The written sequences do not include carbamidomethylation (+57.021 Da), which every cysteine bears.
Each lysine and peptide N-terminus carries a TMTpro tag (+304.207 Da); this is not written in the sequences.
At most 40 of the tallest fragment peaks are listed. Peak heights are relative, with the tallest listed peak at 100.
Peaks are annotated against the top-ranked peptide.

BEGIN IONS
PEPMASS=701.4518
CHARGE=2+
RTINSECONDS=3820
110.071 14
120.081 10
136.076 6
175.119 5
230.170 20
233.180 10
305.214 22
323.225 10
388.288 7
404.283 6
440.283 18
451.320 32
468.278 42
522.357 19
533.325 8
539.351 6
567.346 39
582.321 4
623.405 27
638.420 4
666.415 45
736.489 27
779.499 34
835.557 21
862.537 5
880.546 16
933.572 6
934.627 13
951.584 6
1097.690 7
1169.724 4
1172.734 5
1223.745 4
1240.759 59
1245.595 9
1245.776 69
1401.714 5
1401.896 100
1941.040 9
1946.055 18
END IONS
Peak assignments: 451.320 y1+ +K; 522.357 y2+ +A; 623.405 y3+ +T; 736.489 y4+ +L; 835.557 y5+ +V; 934.627 y6+ +V; 468.278 b1+ +Y; 567.346 b2+ +V; 666.415 b3+ +V; 779.499 b4+ +L; 880.546 b5+ +T; 951.584 b6+ +A; 862.537 b5-H2O+; 933.572 b6-H2O+; 440.283 a1+; 539.351 a2+; 638.420 a3+; 1401.896 prec+; 136.076 imm(Y); 305.214 cleaved tag
Matches:
* YVVLTAK (99%)
Chemical formula: C54[13C]14H114N10[15N]4O16; Precursor mass error: +0.2 ppm; Intensity explained: 63%; Cleavages seen: 6 of 6; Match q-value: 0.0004; Source protein: Tissue alpha-L-fucosidase (Fuca1, P17164); Residues: 127-133; Precursor neutral mass: 1400.889 Da

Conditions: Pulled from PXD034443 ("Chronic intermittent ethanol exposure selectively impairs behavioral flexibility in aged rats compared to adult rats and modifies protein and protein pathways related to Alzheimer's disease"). Source species: Rattus norvegicus. Recorded for this sample: material: hippocampus; time: young adult (8 weeks old at start); tmt mix: ethanol gavage and water gavage rats; fraction: 19. The proteins were cleaved with trypsin. The experiment used Q Exactive HF as its mass spectrometer.